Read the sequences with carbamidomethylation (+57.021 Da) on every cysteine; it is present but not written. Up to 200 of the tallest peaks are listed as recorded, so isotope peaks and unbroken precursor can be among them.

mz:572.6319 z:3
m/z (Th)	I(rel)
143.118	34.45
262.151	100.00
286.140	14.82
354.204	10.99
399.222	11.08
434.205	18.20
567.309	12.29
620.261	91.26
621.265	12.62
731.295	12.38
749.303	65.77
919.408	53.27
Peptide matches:
1. VGEVLSLVGLEGEGDSR [highly likely]
Mods: none | Calculated monoisotopic mass: 1714.8737 Da | Error: +0.1 ppm | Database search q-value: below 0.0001 | Measured neutral mass: 1714.874 Da
Fragment assignments:
- y2, 262.151
- y6, 620.261
- y7, 749.303
- y9, 919.408
- b3, 286.140
- y6 iso1, 621.265
- y7-H2O, 731.295
- b6-H2O, 567.309
- GEVL internal, 399.222

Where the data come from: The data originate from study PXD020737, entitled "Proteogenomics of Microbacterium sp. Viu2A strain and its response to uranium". Sample source (organism): Microbacterium sp. The sample: strain: Viu2A. Protease: trypsin. Analysis was carried out on Q Exactive HF.